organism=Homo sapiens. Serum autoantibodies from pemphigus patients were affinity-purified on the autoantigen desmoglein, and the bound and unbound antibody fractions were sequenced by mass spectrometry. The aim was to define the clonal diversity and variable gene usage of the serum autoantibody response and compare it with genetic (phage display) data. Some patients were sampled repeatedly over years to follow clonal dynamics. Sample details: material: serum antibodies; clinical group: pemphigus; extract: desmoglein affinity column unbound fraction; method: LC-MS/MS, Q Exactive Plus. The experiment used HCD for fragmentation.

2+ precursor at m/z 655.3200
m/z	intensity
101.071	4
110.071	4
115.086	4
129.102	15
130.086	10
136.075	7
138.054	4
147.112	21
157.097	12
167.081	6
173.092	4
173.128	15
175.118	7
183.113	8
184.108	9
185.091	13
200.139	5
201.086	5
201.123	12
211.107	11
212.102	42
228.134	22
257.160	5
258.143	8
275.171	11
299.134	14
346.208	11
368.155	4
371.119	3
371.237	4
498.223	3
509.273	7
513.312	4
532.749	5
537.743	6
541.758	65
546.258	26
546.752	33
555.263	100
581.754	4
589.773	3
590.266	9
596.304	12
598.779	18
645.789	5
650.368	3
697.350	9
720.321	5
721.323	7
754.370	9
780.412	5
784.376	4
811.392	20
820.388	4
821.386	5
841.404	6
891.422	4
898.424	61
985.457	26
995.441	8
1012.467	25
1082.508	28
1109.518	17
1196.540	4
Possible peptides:
* INPSGGSTSYAQK (confidence 99%)
Molecular formula: C55H88N16O21
Calculated monoisotopic mass: 1308.6310 Da
Share of listed intensity explained: 57%
Source protein: Immunoglobulin heavy variable 1-46 (IGHV1-46, P01743)
Precursor neutral mass: 1308.625 Da
Interpreted peaks: 101.071 -> imm. Q; 129.102 -> y1-H2O; 130.086 -> y1-NH3; 136.075 -> imm. Y; 147.112 -> y1; 157.097 -> int PS-CO; 167.081 -> int PS-H2O; 184.108 -> int NP-CO; 185.091 -> int PS; 200.139 -> a2; 211.107 -> b2-NH3; 212.102 -> int NP; 228.134 -> b2; 257.160 -> y2-H2O; 258.143 -> y2-NH3; 275.171 -> y2; 299.134 -> int NPS; 346.208 -> y3; 509.273 -> y4; 532.749 -> y11-H2O++; 541.758 -> y11++; 589.773 -> y12-H2O++; 590.266 -> y12-NH3++; 596.304 -> y5; 598.779 -> y12++; 697.350 -> y6; 784.376 -> y7; 841.404 -> y8; 898.424 -> y9; 985.457 -> y10; 1082.508 -> y11; 1196.540 -> y12